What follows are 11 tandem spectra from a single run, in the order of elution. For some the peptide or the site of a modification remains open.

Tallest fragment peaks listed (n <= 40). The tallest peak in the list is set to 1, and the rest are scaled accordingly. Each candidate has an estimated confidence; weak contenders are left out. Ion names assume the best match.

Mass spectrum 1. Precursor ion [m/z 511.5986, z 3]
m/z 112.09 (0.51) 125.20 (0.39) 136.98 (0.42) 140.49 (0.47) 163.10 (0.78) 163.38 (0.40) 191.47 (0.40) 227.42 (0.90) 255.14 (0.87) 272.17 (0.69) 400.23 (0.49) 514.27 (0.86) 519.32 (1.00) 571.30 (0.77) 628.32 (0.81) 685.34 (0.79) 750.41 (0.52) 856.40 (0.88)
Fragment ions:
  272.17 y2 +PR
  400.23 y4 +GA
  514.27 y6 +GG
  571.30 y7 +G
  628.32 y8 +G
  685.34 y9 +G
  856.40 y12 +GGG
  255.14 y2-NH3
  112.09 Imm-R-NH3
Best match: (itraq8)-GTGRGGGGGGGGGAPR selected as M+1 90%
Calculated mass: 1530.7918 Da

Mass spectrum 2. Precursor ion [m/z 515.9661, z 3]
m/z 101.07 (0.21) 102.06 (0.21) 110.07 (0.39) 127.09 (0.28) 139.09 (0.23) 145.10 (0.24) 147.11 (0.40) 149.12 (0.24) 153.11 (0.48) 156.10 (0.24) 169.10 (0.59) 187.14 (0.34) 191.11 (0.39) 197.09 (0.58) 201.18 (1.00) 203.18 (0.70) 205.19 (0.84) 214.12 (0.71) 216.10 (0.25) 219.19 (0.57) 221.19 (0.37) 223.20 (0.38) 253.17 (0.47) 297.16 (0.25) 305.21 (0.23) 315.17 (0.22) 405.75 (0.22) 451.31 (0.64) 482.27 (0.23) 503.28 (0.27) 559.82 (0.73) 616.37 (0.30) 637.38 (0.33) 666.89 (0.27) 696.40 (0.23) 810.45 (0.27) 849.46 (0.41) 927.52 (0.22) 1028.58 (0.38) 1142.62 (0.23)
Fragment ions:
  451.31 y1 +K(itraq8)
  637.38 y3 +GE
  849.46 y5 +PD
  503.28 y6++ +R
  559.82 y7++ +I
  616.37 y8++ +L
  666.89 y9++ +T
  214.12 b2 +VN
  315.17 b3 +T
  197.09 b2-NH3
  297.16 b3-H2O
  482.27 int IRPD
  102.06 Imm-E
  305.21 cleaved tag
Best match: VNTLIRPDGEK(itraq8) 99%
Calculated mass: 1544.8829 Da; Mass error: -4.2 ppm

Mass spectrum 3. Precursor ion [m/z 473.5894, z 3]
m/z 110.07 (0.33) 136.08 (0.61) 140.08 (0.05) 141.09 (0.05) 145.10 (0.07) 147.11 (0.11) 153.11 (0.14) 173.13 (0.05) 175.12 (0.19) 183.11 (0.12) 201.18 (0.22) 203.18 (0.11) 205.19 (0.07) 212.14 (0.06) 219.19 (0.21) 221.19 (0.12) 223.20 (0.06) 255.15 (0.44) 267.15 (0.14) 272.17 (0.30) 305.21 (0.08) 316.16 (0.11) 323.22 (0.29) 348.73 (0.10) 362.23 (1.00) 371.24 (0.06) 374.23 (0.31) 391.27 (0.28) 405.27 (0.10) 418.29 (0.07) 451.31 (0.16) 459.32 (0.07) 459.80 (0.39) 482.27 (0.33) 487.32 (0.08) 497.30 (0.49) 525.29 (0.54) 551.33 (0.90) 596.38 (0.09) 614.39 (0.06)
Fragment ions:
  175.12 y1 +R
  272.17 y2 +P
  371.24 y3 +V
  551.33 y5 +PT(-h2o)
  362.23 b1 +(itraq8)-G
  525.29 b2 +Y
  255.15 y2-NH3
  497.30 a2
  183.11 int T(-h2o)V
  136.08 Imm-Y
  305.21 cleaved tag
Best match: (itraq8)-GYLDDPT(-h2o)VPR 85%
Calculated mass: 1417.7508 Da; Mass error: -3.1 ppm

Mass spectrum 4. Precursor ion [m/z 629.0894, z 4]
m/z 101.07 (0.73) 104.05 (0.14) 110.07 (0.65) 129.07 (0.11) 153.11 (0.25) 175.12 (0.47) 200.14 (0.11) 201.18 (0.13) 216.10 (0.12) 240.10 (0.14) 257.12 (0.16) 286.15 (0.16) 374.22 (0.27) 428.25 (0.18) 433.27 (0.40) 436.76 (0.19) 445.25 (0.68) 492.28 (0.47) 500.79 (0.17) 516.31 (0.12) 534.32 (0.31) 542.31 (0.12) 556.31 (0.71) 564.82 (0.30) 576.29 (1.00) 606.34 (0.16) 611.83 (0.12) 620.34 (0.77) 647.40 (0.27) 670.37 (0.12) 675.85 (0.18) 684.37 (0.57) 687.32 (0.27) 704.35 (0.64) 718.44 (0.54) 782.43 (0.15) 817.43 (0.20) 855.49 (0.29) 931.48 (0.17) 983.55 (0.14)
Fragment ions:
  175.12 y1 +R
  374.22 y3 +AQ
  445.25 y4 +A
  576.29 y5 +M
  704.35 y6 +Q
  817.43 y7 +L
  931.48 y8 +N
  433.27 b1 +(itraq8)-Q
  534.32 b2 +T
  647.40 b3 +I
  718.44 b4 +A
  855.49 b5 +H
  428.25 b5++
  983.55 b6 +Q
  492.28 b6++
  556.31 b7++ +Q
  620.34 b8++ +Q
  684.37 b9++ +Q
  286.15 y2-NH3
  687.32 y6-NH3
  516.31 b2-H2O
  611.83 b8-NH3++
  675.85 b9-NH3++
  782.43 b11-H2O++
  216.10 int TN
  257.12 int QQ
  101.07 Imm-Q
  104.05 Imm-M
  110.07 Imm-H
Best match: (itraq8)-QTIAHQQQQLTNLQMAAQR selected as M+1 99%
Calculated mass: 2511.3283 Da

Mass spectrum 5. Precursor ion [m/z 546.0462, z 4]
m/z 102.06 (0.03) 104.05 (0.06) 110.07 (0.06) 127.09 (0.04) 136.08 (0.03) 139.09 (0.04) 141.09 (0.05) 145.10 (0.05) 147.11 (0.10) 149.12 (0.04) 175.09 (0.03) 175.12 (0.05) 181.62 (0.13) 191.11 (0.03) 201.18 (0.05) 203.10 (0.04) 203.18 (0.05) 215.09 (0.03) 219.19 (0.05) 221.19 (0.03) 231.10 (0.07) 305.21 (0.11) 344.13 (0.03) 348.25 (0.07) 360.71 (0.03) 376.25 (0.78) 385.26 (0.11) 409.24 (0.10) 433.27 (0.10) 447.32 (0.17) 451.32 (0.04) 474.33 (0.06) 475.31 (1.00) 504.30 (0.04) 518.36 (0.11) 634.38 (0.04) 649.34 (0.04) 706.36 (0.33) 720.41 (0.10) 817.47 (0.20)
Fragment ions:
  175.12 y1 +R
  385.26 y3 +PI
  720.41 y6 +PTH
  360.71 y6++
  817.47 y7 +P
  409.24 y7++
  376.25 b1 +(itraq8)-A
  706.36 b4 +ASD(cam)
  504.30 y4-H2O
  348.25 a1
  203.10 int TE-CO
  231.10 int TE
  102.06 Imm-E
  104.05 Imm-M
  110.07 Imm-H
Best match: (itraq8)-AASD(cam)IAMTELPPTHPIR 25%; alternatively (itraq8)-AASDIAM(cam)TELPPTHPIR 5%
These differ only in where the modification sits.

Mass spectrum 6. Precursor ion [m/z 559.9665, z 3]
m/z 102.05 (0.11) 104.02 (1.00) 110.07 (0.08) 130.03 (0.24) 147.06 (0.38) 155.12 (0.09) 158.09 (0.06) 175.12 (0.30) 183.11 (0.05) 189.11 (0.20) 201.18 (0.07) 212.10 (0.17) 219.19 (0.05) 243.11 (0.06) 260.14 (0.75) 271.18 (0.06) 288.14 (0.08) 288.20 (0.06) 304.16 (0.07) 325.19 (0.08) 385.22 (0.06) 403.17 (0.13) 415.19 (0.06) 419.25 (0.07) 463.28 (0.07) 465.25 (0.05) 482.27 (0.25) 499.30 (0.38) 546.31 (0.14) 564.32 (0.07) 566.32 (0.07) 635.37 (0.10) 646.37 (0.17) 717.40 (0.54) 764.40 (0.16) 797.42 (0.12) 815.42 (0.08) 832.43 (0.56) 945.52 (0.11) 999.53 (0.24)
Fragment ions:
  175.12 y1 +R
  304.16 y2 +E
  815.42 y7
  463.28 b2 +(itraq8)-TG
  564.32 b3 +T
  635.37 b4 +A
  764.40 b5 +E
  158.09 y1-NH3
  415.19 y3-H2O
  797.42 y7-H2O
  546.31 b3-H2O
  102.05 Imm-E
Best match: (itraq8)-TGTAEVS(-h2o)SILEER 30%; alternatively (itraq8)-TGTAEVSS(-h2o)ILEER 30%; alternatively (itraq8)-TGTAEVSSILE(-h2o)ER 25%
These differ only in where the modification sits.

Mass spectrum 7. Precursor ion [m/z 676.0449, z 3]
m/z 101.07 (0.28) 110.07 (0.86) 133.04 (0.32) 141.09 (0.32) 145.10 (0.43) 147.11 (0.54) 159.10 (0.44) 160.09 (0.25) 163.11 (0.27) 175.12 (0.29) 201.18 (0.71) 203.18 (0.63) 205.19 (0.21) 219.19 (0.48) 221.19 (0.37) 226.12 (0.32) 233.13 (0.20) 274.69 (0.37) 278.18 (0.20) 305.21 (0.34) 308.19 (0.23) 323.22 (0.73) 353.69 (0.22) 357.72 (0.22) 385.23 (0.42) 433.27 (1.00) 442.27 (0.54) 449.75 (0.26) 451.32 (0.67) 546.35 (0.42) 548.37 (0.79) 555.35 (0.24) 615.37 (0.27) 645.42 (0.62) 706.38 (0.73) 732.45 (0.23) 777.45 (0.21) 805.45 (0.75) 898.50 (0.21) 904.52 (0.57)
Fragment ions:
  451.32 y1 +K(itraq8)
  548.37 y2 +P
  274.69 y2++
  645.42 y3 +P
  323.22 y3++
  732.45 y4 +S
  433.27 b1 +(itraq8)-Q
  546.35 b2 +I
  706.38 b3 +C(cam)
  805.45 b4 +V
  904.52 b5 +V
  357.72 y4-H2O++
  777.45 a4
  101.07 Imm-Q
  133.04 Imm-C(cam)
  305.21 cleaved tag
Best match: (itraq8)-QIC(cam)VVM(ox)LESPPK(itraq8) selected as M+1 99%
Calculated mass: 2024.1260 Da

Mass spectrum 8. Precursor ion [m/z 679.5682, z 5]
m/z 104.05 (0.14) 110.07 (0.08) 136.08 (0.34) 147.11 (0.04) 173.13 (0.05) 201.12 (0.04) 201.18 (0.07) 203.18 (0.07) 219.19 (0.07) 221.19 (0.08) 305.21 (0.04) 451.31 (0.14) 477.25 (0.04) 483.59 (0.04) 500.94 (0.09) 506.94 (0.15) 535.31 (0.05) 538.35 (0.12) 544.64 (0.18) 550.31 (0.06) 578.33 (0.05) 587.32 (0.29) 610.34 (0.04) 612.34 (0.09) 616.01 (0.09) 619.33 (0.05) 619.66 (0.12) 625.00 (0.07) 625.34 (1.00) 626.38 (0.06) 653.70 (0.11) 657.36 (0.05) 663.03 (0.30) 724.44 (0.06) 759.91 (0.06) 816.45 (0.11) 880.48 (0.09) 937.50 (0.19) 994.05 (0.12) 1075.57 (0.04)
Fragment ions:
  451.31 y1 +K(itraq8)
  538.35 y2 +S
  612.34 b5++
  759.91 b8++ +HSA
  506.94 b8+++
  816.45 b9++ +L
  544.64 b9+++
  880.48 b10++ +Q
  587.32 b10+++
  937.50 b11++ +N
  625.34 b11+++
  994.05 b12++ +L
  663.03 b12+++
  1075.57 b13++ +Y
  173.13 int LS-CO
  201.12 int LS
  104.05 Imm-M
  110.07 Imm-H
  136.08 Imm-Y
  305.21 cleaved tag
Best match: (itraq8)-EK(itraq8)NQDHSALQNLYMLSSTVSSK(itraq8) selected as M+1 90%
Calculated mass: 3391.8174 Da

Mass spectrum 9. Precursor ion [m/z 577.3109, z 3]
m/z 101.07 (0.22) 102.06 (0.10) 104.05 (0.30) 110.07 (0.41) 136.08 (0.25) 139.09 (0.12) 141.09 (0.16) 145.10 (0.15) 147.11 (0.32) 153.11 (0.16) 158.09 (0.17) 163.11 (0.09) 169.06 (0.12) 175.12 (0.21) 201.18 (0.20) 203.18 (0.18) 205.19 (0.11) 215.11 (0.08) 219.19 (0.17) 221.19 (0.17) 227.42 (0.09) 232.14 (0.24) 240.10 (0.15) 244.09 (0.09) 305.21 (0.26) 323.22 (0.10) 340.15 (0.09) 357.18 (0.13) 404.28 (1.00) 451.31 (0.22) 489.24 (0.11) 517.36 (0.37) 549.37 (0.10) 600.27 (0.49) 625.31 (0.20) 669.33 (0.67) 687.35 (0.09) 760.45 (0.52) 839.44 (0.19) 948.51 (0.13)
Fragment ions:
  175.12 y1 +R
  232.14 y2 +G
  489.24 y5 +GAE
  669.33 y7 +PT(-h2o)
  839.44 y9 +GL
  404.28 b1 +(itraq8)-V
  517.36 b2 +L
  760.45 b4 +QD
  948.51 b6 +MG
  158.09 y1-NH3
  215.11 y2-NH3
  244.09 int QD
  357.18 int LQD
  101.07 Imm-Q
  102.06 Imm-E
  104.05 Imm-M
  305.21 cleaved tag
Best match: (itraq8)-VLQDMGLPT(-h2o)GAEGR 85%
Calculated mass: 1728.9136 Da; Mass error: -1.6 ppm

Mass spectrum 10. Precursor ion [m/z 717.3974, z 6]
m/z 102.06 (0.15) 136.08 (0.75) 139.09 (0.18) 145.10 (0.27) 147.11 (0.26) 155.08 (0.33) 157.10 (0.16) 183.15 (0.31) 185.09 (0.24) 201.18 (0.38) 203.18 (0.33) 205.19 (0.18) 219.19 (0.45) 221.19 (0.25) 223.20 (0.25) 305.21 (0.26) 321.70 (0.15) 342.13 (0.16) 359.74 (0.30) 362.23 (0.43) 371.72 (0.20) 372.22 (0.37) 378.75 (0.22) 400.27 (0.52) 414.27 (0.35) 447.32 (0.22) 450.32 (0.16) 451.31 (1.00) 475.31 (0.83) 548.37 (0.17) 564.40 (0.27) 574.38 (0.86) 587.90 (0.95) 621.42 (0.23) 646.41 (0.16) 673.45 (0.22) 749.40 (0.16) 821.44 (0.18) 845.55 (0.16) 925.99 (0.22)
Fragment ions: none made
Best match: unassigned

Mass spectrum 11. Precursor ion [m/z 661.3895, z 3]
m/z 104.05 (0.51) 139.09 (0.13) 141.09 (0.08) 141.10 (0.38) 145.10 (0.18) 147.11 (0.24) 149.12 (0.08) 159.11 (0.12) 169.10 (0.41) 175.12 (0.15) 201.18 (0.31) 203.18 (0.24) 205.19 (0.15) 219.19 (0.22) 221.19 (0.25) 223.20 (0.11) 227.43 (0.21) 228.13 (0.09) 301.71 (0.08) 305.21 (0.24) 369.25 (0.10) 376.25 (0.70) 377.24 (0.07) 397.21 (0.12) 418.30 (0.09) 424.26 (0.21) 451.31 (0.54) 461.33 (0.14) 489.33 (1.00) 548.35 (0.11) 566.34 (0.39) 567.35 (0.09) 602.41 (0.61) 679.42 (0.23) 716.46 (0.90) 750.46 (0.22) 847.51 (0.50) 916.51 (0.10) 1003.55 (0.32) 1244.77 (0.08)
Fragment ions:
  451.31 y1 +K(itraq8)
  566.34 y2 +D
  679.42 y3 +L
  750.46 y4 +A
  424.26 y5++ +P
  376.25 b1 +(itraq8)-A
  489.33 b2 +L
  602.41 b3 +I
  716.46 b4 +N
  916.51 b6-H2O
  1003.55 b7-H2O
  461.33 a2
  104.05 Imm-M
  305.21 cleaved tag
Best match: (itraq8)-ALINMSSLPALDK(itraq8) selected as M+1 99%
Calculated mass: 1980.1539 Da

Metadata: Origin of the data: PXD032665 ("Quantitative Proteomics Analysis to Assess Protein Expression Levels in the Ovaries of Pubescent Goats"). The sample is from Capra hircus. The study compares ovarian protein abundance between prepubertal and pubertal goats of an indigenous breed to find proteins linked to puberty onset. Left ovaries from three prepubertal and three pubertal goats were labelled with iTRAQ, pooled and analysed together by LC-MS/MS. The enzyme used for digestion was trypsin. The spectra were recorded on Q Exactive HF.